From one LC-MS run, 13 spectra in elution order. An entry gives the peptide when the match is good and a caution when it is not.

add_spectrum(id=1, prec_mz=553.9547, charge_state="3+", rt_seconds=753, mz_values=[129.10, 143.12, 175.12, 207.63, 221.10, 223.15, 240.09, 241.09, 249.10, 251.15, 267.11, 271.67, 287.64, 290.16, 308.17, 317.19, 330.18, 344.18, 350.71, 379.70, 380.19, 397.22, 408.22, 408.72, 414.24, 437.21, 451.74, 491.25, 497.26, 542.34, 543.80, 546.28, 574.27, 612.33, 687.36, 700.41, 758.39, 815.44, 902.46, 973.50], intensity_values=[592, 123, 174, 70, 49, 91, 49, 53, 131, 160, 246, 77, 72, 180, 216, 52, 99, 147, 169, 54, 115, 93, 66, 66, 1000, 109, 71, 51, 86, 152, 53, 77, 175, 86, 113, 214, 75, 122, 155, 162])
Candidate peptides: not identified

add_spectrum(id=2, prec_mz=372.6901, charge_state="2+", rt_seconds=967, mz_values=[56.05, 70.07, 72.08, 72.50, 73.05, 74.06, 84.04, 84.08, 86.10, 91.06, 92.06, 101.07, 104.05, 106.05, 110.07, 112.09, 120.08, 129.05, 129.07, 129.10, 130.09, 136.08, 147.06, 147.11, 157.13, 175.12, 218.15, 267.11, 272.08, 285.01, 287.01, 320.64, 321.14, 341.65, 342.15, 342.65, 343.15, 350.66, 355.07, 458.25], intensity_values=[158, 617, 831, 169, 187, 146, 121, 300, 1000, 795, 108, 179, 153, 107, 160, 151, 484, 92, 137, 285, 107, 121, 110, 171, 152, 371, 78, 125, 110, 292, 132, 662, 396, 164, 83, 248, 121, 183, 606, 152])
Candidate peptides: no peptide assigned

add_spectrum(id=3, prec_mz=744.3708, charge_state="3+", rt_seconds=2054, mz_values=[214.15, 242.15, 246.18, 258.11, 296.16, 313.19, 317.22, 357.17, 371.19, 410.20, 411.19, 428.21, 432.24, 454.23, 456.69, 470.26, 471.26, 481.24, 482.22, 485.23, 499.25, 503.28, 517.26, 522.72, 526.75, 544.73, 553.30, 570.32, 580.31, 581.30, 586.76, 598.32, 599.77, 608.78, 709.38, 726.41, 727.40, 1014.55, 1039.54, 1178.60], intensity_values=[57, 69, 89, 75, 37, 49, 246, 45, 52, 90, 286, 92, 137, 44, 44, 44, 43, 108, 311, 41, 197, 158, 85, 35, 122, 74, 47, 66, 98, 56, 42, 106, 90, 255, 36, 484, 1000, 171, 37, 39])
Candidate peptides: not identified

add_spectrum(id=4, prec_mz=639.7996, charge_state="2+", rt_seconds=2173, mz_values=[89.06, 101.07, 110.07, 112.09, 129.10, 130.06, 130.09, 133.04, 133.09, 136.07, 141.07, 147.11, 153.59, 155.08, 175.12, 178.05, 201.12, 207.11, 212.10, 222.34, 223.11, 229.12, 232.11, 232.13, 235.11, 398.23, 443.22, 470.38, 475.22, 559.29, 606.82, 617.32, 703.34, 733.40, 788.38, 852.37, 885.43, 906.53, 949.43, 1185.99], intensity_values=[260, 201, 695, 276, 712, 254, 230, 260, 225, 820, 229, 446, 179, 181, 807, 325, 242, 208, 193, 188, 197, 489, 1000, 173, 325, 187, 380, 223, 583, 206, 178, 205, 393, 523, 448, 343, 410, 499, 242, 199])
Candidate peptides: unassigned

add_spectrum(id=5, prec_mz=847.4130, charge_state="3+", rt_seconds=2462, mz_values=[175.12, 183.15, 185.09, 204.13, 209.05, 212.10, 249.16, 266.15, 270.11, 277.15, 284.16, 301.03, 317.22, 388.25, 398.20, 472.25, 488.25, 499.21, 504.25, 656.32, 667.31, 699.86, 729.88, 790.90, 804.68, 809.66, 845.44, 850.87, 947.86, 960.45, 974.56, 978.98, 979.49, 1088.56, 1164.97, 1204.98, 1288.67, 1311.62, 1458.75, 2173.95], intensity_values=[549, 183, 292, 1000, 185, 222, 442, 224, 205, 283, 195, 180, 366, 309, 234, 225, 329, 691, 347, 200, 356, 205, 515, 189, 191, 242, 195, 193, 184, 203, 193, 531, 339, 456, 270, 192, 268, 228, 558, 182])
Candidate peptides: not identified

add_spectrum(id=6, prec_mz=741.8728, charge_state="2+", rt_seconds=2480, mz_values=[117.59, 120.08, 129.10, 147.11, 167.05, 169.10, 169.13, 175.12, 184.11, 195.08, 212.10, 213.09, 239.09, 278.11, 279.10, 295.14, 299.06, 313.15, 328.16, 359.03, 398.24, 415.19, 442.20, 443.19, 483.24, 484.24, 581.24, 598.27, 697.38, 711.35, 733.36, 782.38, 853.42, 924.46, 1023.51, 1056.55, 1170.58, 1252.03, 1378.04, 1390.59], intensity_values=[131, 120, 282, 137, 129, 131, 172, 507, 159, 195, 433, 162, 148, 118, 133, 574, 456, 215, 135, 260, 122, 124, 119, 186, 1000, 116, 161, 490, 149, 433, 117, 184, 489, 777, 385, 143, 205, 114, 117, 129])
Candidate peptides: no peptide assigned

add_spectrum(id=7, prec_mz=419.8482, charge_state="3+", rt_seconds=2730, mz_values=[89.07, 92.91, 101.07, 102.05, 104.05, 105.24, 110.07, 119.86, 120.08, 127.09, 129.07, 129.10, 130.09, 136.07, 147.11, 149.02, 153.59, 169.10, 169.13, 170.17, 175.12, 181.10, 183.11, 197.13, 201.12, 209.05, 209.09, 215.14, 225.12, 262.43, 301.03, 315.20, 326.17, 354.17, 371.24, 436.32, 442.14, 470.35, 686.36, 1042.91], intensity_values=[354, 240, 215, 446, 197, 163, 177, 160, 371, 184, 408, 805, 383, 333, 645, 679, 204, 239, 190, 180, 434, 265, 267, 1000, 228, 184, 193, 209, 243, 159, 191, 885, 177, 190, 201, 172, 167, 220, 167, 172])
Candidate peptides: no reliable match

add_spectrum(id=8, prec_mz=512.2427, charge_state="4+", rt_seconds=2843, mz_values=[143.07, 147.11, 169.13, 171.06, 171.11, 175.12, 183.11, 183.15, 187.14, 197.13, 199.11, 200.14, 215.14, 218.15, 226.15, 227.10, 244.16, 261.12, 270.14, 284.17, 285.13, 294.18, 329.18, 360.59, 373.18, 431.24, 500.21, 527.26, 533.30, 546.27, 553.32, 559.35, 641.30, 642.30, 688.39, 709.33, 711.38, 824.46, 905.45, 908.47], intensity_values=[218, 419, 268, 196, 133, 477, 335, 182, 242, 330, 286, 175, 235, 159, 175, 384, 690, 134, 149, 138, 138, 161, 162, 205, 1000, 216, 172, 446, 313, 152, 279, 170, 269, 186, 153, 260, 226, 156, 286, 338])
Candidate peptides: no reliable match

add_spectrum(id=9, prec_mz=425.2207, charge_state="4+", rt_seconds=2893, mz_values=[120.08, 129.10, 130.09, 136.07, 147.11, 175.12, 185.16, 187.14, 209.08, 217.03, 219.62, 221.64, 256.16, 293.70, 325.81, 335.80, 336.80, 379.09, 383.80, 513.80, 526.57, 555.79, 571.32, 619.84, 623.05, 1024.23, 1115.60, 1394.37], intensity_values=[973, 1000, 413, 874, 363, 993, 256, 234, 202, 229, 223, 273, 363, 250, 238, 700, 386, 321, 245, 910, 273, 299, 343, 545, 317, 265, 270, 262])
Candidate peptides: unidentified

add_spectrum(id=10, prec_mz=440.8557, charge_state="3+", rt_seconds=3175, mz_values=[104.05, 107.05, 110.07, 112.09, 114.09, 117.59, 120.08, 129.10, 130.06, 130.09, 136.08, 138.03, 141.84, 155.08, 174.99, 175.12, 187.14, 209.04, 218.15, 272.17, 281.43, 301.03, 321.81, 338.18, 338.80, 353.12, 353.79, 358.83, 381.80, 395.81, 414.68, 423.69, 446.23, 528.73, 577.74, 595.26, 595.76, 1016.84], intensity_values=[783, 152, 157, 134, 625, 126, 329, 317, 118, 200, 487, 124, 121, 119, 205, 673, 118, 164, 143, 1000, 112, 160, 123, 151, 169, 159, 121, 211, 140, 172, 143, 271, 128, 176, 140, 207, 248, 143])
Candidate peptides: no confident match

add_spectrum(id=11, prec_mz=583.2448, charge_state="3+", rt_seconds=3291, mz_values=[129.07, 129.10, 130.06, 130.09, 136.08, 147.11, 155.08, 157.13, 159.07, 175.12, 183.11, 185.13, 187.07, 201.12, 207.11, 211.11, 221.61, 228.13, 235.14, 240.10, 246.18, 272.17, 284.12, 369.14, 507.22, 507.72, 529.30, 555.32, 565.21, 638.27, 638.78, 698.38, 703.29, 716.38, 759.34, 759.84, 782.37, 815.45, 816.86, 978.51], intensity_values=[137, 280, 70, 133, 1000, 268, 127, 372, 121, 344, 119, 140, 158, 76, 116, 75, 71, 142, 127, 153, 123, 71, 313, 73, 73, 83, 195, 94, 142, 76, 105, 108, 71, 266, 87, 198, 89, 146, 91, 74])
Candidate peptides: unassigned

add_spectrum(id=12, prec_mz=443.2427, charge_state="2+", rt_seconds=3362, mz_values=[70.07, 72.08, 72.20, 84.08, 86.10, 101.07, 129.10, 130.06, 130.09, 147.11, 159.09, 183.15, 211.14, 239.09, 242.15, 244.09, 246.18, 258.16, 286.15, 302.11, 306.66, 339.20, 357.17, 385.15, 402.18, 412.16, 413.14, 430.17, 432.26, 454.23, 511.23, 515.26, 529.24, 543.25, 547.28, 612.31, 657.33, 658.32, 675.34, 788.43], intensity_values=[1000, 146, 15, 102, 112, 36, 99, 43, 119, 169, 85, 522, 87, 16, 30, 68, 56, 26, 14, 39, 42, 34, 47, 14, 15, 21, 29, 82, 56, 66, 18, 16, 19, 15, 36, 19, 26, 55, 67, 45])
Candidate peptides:
- LGAPDERK | 0.25
- something else | 0.75
Peak labels: 70.07 = immonium P, 147.11 = y_1, 130.09 = y_1-NH3, 86.10 = immonium L/I, 84.08 = immonium K-NH3, 129.10 = y_1-H2O, 454.23 = b_5, 432.26 = y_3, 547.28 = y_4, 339.20 = b_4, 242.15 = b_3

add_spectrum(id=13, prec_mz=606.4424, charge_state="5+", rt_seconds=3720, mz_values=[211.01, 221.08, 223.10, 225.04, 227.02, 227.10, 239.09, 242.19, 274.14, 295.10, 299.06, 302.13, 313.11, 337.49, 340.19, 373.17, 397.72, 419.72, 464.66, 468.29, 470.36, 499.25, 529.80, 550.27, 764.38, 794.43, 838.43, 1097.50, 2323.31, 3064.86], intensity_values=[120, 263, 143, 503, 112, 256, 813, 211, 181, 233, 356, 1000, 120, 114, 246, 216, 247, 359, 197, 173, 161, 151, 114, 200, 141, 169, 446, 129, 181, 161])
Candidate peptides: no reliable match

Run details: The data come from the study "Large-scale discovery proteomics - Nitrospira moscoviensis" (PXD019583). The sample derives from Nitrospira moscoviensis. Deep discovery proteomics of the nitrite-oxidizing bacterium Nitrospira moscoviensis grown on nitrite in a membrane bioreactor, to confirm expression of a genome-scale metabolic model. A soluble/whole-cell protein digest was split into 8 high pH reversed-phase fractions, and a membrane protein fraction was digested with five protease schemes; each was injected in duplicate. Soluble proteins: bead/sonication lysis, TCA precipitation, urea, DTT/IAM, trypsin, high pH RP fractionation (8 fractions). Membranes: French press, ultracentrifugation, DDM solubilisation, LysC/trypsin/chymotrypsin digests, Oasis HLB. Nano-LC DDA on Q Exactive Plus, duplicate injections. Digestion was done with trypsin.